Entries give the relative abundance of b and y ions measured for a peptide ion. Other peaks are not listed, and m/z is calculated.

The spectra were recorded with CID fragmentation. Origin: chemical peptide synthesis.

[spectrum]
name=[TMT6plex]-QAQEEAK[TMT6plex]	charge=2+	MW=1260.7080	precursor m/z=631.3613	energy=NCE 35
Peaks
358.229, 73 b1
376.276, 38 y1
429.266, 27 b2
447.313, 63 y2
452.750, 4 y6²⁺
557.324, 42 b3
576.355, 47 y3
686.367, 28 b4
705.398, 29 y4
815.410, 58 b5
833.457, 27 y5
886.447, 30 b6
904.494, 100 y6

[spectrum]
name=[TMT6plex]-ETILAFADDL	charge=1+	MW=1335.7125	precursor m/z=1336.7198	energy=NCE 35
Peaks
433.193, 1 y4
460.260, 27 b2
573.345, 51 b3
686.429, 80 b4
757.466, 100 b5
877.467, 20 y8
904.534, 45 b6
975.571, 23 b7
1090.598, 34 b8
1205.625, 26 b9

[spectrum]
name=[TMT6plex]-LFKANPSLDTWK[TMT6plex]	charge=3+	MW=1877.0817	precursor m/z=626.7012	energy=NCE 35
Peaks
332.205, 2 y3²⁺
343.254, 4 b1
345.231, 2 b4²⁺
376.276, 90 y1
402.252, 15 b5²⁺
446.260, 4 y5²⁺
450.779, 8 b6²⁺
490.323, 4 b2
494.295, 21 b7²⁺
538.303, 100 y7²⁺
550.837, 54 b8²⁺
562.355, 73 y2
595.324, 48 y8²⁺
608.350, 81 b9²⁺
618.418, 23 b3
658.874, 71 b10²⁺
663.403, 44 y3
689.455, 6 b4
694.890, 4 y10²⁺
751.914, 48 b11²⁺
768.425, 2 y11²⁺
778.430, 67 y4
803.498, 60 b5
891.514, 15 y5
978.546, 4 y6
987.582, 2 b7
1075.599, 15 y7

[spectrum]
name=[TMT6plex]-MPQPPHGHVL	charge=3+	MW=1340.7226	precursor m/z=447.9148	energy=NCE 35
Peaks
231.170, 4 y2
281.658, 1 y5²⁺
330.185, 1 y6²⁺
361.211, 7 b1
368.229, 1 y3
378.711, 13 y7²⁺
425.251, 2 y4
459.247, 2 b6²⁺
487.758, 2 b7²⁺
556.287, 100 b8²⁺
562.310, 2 y5
586.322, 16 b3
605.821, 38 b9²⁺
659.362, 6 y6
756.415, 6 y7

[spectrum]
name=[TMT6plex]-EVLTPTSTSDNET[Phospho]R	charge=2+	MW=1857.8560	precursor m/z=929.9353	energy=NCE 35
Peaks
356.133, 4 y2
359.213, 40 b1
458.281, 46 b2
485.176, 3 y3
495.182, 2 y8²⁺
545.706, 2 y9²⁺
571.365, 66 b3
594.232, 1 y10²⁺
599.219, 41 y4
644.756, 12 y11²⁺
672.413, 100 b4
701.298, 6 y12²⁺
714.245, 5 y5
750.833, 5 y13²⁺
769.466, 4 b5
801.277, 11 y6
870.513, 14 b6
902.325, 25 y7
957.545, 5 b7
989.357, 5 y8
1058.593, 9 b8
1090.405, 38 y9
1145.625, 5 b9
1187.458, 49 y10
1260.652, 81 b10
1288.505, 20 y11
1374.695, 4 b11
1401.589, 11 y12
1500.658, 9 y13
1503.738, 15 b12
1684.752, 5 b13